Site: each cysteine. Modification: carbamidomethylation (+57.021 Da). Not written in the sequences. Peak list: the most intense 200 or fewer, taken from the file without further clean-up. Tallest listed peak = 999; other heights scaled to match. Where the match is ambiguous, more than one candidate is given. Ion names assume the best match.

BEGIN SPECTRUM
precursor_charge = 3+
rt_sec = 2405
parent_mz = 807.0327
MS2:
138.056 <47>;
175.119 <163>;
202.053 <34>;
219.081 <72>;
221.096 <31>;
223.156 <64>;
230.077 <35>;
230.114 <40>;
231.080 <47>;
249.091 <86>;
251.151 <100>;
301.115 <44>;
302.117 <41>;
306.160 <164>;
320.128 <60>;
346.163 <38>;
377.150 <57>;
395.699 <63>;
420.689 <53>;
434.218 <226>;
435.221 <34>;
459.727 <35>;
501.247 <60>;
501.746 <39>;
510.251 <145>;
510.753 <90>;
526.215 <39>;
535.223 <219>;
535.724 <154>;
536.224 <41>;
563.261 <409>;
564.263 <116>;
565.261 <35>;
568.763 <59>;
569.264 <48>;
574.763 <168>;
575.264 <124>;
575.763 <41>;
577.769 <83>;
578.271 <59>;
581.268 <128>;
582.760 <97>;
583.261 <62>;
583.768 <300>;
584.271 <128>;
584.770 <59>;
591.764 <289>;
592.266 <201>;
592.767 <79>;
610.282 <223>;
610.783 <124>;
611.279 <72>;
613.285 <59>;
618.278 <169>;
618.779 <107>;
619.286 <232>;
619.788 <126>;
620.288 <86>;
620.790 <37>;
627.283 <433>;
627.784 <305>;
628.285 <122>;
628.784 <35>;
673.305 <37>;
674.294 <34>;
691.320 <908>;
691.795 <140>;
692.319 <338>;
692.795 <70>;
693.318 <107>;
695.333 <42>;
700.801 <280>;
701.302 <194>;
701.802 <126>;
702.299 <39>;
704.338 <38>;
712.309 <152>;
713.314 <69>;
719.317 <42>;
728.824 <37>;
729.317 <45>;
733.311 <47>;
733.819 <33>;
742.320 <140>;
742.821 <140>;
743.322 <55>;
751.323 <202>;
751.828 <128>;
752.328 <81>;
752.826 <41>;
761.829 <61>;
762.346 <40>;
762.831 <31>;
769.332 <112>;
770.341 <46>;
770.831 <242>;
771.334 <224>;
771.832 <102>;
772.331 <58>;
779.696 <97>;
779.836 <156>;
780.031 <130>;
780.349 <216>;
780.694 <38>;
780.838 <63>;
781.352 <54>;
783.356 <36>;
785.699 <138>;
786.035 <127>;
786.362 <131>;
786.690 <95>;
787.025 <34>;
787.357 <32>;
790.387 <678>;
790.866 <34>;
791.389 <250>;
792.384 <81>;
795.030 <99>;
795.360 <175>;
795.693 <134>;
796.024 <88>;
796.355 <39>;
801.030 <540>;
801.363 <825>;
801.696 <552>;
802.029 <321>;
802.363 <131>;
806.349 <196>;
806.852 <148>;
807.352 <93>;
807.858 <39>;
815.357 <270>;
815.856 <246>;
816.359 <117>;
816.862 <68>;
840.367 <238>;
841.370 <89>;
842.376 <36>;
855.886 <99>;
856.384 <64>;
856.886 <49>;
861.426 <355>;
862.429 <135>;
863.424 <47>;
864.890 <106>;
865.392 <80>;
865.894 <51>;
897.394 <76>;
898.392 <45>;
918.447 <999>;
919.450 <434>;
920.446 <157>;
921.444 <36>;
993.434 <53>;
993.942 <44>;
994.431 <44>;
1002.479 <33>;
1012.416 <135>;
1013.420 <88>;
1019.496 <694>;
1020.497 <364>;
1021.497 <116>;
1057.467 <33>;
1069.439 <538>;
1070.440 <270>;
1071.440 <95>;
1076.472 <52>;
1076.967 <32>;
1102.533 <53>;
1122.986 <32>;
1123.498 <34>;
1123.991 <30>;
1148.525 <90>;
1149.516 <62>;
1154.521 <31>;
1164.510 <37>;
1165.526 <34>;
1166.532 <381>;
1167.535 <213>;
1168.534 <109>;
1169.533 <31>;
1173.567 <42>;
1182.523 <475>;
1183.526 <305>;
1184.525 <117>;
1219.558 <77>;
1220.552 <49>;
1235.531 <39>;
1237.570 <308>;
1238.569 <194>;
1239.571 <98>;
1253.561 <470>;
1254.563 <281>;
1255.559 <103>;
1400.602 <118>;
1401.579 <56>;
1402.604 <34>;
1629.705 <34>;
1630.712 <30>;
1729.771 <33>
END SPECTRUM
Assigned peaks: 175.12 -> y1 +R; 306.16 -> y2 +M; 434.22 -> y3 +Q; 563.26 -> y4 +E; 691.32 -> y5 +Q; 346.16 -> y5++; 790.39 -> y6 +V; 395.70 -> y6++; 861.43 -> y7 +A; 918.45 -> y8 +G; 459.73 -> y8++; 1019.50 -> y9 +T; 510.25 -> y9++; 1166.53 -> y10 +M[Oxidation]; 583.77 -> y10++; 1237.57 -> y11 +A; 619.29 -> y11++; 704.34 -> y13++ +GL; 251.15 -> b2 +HI; 581.27 -> b6; 712.31 -> b7 +M; 769.33 -> b8 +G; 840.37 -> b9 +A; 420.69 -> b9++; 897.39 -> b10 +G; 1012.42 -> b11 +D; 1069.44 -> b12 +G; 535.22 -> b12++; 1182.52 -> b13 +L; 591.76 -> b13++; 1253.56 -> b14 +A; 627.28 -> b14++; 1400.60 -> b15 +M[Oxidation]; 700.80 -> b15++; 751.32 -> b16++ +T; 779.84 -> b17++ +G; 1629.71 -> b18 +A; 815.36 -> b18++; 864.89 -> b19++ +V; 993.43 -> b21++ +QE; 1057.47 -> b22++ +Q; 1122.99 -> b23++ +M; 673.31 -> y5-H2O; 674.29 -> y5-NH3; 501.25 -> y9-H2O++; 1102.53 -> y10-CH4SO; 1148.53 -> y10-H2O; 574.76 -> y10-H2O++; 1173.57 -> y11-CH4SO; 1219.56 -> y11-H2O; 610.28 -> y11-H2O++; 695.33 -> y13-H2O++; 526.22 -> b12-H2O++; 1164.51 -> b13-H2O; 582.76 -> b13-H2O++; 618.28 -> b14-H2O++; 691.80 -> b15-H2O++; 742.32 -> b16-H2O++; 770.83 -> b17-H2O++; 855.89 -> b19-H2O++; 223.16 -> a2; 1154.52 -> a13; 785.70 -> precursor-CH4SO+++; 801.03 -> precursor-H2O+++; 219.08 -> int(AM[Oxidation]); 221.10 -> int(M[Oxidation]T-CO); 230.08 -> int(GDG); 230.11 -> int(TGA); 231.08 -> int(M[Oxidation]T-H2O); 249.09 -> int(M[Oxidation]T); 301.12 -> int(GAGD); 302.12 -> int(AM[Oxidation]T-H2O); 320.13 -> int(AM[Oxidation]T); 377.15 -> int(AM[Oxidation]TG); 435.22 -> y3 iso1; 501.75 -> y9-H2O++ iso1; 510.75 -> y9++ iso1; 535.72 -> b12++ iso1; 536.22 -> b12++ iso2; 564.26 -> y4 iso1; 565.26 -> y4 iso2; 575.26 -> y10-H2O++ iso1; 575.76 -> y10-H2O++ iso2; 583.26 -> b13-H2O++ iso1; 584.27 -> y10++ iso1; 584.77 -> y10++ iso2; 592.27 -> b13++ iso1; 592.77 -> b13++ iso2; 610.78 -> y11-H2O++ iso1; 618.78 -> b14-H2O++ iso1; 619.79 -> y11++ iso1; 620.29 -> y11++ iso2; 620.79 -> y11++ iso3; 627.78 -> b14++ iso1; 628.29 -> b14++ iso2; 628.78 -> b14++ iso3; 692.32 -> y5 iso1; 693.32 -> y5 iso2; 701.30 -> b15++ iso1; 701.80 -> b15++ iso2; 702.30 -> b15++ iso3; 713.31 -> b7 iso1; 742.82 -> b16-H2O++ iso1; 743.32 -> b16-H2O++ iso2; 751.83 -> b16++ iso1; 752.33 -> b16++ iso2; 752.83 -> b16++ iso3; 770.34 -> b8 iso1; 771.33 -> b17-H2O++ iso1; 771.83 -> b17-H2O++ iso2; 772.33 -> b17-H2O++ iso3; 786.04 -> precursor-CH4SO+++ iso1; 791.39 -> y6 iso1; 801.36 -> precursor-H2O+++ iso1; 801.70 -> precursor-H2O+++ iso2; 802.03 -> precursor-H2O+++ iso3; 815.86 -> b18++ iso1; 816.36 -> b18++ iso2; 816.86 -> b18++ iso3; 841.37 -> b9 iso1; 842.38 -> b9 iso2; 856.38 -> b19-H2O++ iso1; 856.89 -> b19-H2O++ iso2; 862.43 -> y7 iso1; 865.39 -> b19++ iso1; 865.89 -> b19++ iso2; 898.39 -> b10 iso1; 919.45 -> y8 iso1; 920.45 -> y8 iso2; 921.44 -> y8 iso3; 993.94 -> b21++ iso1; 1013.42 -> b11 iso1; 1020.50 -> y9 iso1; 1021.50 -> y9 iso2; 1070.44 -> b12 iso1; 1071.44 -> b12 iso2; 1123.50 -> b23++ iso1; 1123.99 -> b23++ iso2; 1167.54 -> y10 iso1; 1168.53 -> y10 iso2; 1169.53 -> y10 iso3; 1183.53 -> b13 iso1; 1184.53 -> b13 iso2; 1220.55 -> y11-H2O iso1; 1238.57 -> y11 iso1; 1239.57 -> y11 iso2; 1254.56 -> b14 iso1; 1255.56 -> b14 iso2; 1630.71 -> b18 iso1
Likeliest peptide: HIGSGEMGAGDGLAM[Oxidation]TGAVQEQMR
Match probability: 99%
Alternatives: none found
Monoisotopic mass: 2418.0726 Da
Mass error: +1.5 ppm
Explained intensity: 87%
From protein: CDC42 small effector protein 1 (CDC42SE1, Q9NRR8)
Residues: 41-64
Protein's organism: Homo sapiens
Neutral mass: 2418.076 Da
Residues the ladder does not order: H1-I2, G3-E6

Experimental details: Sample source (organism): Homo sapiens. Fragmentation technique: HCD.